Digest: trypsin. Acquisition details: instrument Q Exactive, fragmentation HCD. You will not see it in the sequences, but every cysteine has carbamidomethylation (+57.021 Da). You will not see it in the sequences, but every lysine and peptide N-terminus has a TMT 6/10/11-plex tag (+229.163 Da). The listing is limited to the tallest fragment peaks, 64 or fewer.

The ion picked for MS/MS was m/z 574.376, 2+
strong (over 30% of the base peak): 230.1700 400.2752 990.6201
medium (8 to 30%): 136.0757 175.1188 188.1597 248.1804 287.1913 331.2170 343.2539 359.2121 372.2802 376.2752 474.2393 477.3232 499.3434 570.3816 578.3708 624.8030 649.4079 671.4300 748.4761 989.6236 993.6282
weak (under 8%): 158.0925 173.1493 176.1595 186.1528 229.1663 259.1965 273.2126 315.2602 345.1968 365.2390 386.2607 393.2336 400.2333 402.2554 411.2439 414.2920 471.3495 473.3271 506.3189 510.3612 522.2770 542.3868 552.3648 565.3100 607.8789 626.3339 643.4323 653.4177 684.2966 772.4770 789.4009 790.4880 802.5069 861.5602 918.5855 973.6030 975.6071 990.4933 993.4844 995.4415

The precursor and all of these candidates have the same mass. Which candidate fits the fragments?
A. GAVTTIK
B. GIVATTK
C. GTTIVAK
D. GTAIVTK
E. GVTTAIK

B fits best. Matched b and y ions: 4 for A, 12 for B, 4 for C, 6 for D and 5 for E.

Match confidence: confident
Labelled peaks: cleaved tag = 230.1700 | a1 = 259.1965 | b1 = 287.1913 | a2 = 372.2802 | y1 = 376.2752 | b2 = 400.2752 | a3 = 471.3495 | y2 = 477.3232 | b3 = 499.3434 | a4 = 542.3868 | b4-H2O = 552.3648 | b4 = 570.3816 | y3 = 578.3708 | a5 = 643.4323 | y4 = 649.4079 | b5-H2O = 653.4177 | b5 = 671.4300 | y5 = 748.4761 | b6 = 772.4770 | y6 = 861.5602